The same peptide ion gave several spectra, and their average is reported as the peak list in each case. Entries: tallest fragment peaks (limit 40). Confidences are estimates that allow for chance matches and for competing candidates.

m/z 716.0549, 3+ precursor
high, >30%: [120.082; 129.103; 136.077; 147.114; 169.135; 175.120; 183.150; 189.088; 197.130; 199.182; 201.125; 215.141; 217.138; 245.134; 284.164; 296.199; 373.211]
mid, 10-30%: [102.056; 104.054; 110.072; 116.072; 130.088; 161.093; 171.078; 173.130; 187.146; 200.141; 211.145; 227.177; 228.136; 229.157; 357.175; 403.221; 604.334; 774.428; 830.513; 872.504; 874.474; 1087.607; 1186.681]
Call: STLTPVVISNM(+15.99)DEIKELIK
Estimated confidence: very likely, 85%
Runners-up: none
PTMs: oxidation on M11 | Bonds covered: 5 of 18 | Order taken from the database: S1-T2, L3-T4, P5-V6, V7-E16
Peak annotations:
* 147.114 = y1
* 187.146 = y3++
* 774.428 = y13++
* 189.088 = b2
* 403.221 = b4
* 129.103 = y1-H2O
* 130.088 = y1-NH3
* 171.078 = b2-H2O
* 284.164 = b3-H2O
* 161.093 = a2
* 102.056 = Imm-E
* 104.054 = Imm-M

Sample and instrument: Derived from Escherichia coli. The experiment used HCD for fragmentation.